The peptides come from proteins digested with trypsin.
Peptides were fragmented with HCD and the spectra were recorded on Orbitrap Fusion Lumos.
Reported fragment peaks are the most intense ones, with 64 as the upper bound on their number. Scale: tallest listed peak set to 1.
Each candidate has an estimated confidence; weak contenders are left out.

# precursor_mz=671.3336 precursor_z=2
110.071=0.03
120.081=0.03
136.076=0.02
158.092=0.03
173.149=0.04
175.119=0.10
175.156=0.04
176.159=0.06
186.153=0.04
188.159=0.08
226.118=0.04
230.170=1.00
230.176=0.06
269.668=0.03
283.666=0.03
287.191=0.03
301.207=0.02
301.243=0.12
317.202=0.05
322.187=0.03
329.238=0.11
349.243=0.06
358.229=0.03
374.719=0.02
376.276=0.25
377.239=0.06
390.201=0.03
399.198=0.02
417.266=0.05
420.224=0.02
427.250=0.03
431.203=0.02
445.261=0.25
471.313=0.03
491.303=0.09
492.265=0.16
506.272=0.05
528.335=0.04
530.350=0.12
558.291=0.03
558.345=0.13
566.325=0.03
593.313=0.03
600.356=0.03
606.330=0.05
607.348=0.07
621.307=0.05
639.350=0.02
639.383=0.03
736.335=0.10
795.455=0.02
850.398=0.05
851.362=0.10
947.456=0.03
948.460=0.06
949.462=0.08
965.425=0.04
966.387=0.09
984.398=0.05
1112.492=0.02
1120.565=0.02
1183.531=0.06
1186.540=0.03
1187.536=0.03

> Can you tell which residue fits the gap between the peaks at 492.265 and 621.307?
The spacing comes out at 129.042. That corresponds to glutamate (E), residue mass 129.043.

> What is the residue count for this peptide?
7 residues.

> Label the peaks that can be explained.
y1 +K(+229.16) = 376.276, y2 +D = 491.303, y3 +D = 606.330, y5 +ED = 850.398, y6 +D = 965.425, b1 +(+229.16)-F = 377.239, b2 +D = 492.265, b3 +E = 621.307, b4 +D = 736.335, b5 +D = 851.362, b6 +D = 966.387, a1 = 349.243, a3 = 593.313, immonium F = 120.081, intact tag = 230.170

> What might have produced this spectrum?
(+229.16)-FDEDDDK(+229.16)
Chance of being right: 99%

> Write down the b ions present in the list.
b1, b2, b3, b4, b5 and b6.

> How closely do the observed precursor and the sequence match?
m/z (calc) = 671.3324; error = +1.8 ppm.

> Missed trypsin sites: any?
No site was missed.